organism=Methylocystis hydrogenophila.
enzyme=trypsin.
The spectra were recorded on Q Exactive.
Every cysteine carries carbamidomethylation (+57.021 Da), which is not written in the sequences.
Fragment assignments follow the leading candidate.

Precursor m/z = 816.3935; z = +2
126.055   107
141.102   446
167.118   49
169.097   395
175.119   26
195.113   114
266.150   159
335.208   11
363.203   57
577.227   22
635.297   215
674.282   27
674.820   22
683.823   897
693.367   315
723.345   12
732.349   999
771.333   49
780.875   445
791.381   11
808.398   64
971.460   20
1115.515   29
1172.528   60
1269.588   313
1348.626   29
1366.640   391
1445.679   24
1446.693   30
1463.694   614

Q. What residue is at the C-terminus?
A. Arginine, R.

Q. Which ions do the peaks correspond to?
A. 175.119 [y1], 693.367 [y6], 808.398 [y7], 971.460 [y8], 1115.515 [y10], 1172.528 [y11], 1269.588 [y12], 635.297 [y12++], 1366.640 [y13], 683.823 [y13++], 1463.694 [y14], 732.349 [y14++], 780.875 [y15++], 169.097 [b2], 266.150 [b3], 363.203 [b4], 1348.626 [y13-H2O], 674.820 [y13-H2O++], 1445.679 [y14-H2O], 723.345 [y14-H2O++], 141.102 [a2], 335.208 [a4], 167.118 [int(PP-CO)], 195.113 [int(PP)], 577.227 [int(PGGSYD)], 1446.693 [y14-H2O M+1]

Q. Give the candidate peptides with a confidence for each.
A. APPPPGGSYDGVQSFR
Conf.: firm